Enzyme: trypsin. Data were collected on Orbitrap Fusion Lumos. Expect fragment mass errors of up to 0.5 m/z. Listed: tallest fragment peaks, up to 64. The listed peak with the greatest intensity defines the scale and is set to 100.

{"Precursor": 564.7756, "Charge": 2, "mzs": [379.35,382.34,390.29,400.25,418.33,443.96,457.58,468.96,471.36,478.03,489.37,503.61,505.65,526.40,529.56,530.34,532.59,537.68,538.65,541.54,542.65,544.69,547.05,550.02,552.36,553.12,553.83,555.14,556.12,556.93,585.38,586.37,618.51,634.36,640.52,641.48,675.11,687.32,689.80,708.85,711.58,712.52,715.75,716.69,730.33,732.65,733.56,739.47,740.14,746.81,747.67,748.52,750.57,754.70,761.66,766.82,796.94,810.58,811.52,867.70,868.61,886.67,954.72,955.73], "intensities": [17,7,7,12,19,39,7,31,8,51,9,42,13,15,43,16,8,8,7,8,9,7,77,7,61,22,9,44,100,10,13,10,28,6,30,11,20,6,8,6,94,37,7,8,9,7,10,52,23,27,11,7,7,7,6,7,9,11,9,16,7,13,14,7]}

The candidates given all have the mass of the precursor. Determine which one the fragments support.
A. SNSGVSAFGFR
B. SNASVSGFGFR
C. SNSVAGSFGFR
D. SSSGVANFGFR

The answer is SSSGVANFGFR, option D.

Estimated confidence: high, 99%
Peak annotations: 379.35 = y3+; 526.40 = y4+; 640.52 = y5+; 711.58 = y6+; 810.58 = y7+; 867.70 = y8+; 478.03 = y9++; 418.33 = b5+; 489.37 = b6+; 750.57 = b8+; 471.36 = b6-H2O+; 585.38 = b7-H2O+; 732.65 = b8-H2O+; 733.56 = b8-NH3+; 954.72 = y9+ or b10+; 556.12 = parent-H2O++; 641.48 = y5+ isotope; 712.52 = y6+ isotope; 868.61 = y8+ isotope